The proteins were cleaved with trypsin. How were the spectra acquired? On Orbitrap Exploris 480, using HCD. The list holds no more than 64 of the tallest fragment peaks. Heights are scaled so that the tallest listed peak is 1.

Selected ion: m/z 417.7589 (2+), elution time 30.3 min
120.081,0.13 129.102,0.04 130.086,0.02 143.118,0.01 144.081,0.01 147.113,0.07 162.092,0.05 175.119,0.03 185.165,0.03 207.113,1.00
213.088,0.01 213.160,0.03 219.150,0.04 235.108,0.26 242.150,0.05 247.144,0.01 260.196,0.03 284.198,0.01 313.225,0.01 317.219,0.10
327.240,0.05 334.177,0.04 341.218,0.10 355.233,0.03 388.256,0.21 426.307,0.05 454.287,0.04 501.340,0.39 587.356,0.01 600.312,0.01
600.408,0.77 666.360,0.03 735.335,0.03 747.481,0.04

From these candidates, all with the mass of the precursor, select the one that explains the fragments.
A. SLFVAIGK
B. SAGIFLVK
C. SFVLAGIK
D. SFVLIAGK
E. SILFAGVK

Candidate C.

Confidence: firm
Peak assignments:
120.081,immonium F
129.102,y1-18
130.086,y1-17
147.113,y1
185.165,VL-28 internal
207.113,a2
213.160,VL internal
219.150,FV-28 internal
235.108,b2
242.150,LAG internal
247.144,FV internal
260.196,y2
284.198,VLA internal
317.219,y3
334.177,b3
341.218,VLAG internal
355.233,LAGI internal
388.256,y4
501.340,y5
600.408,y6
747.481,y7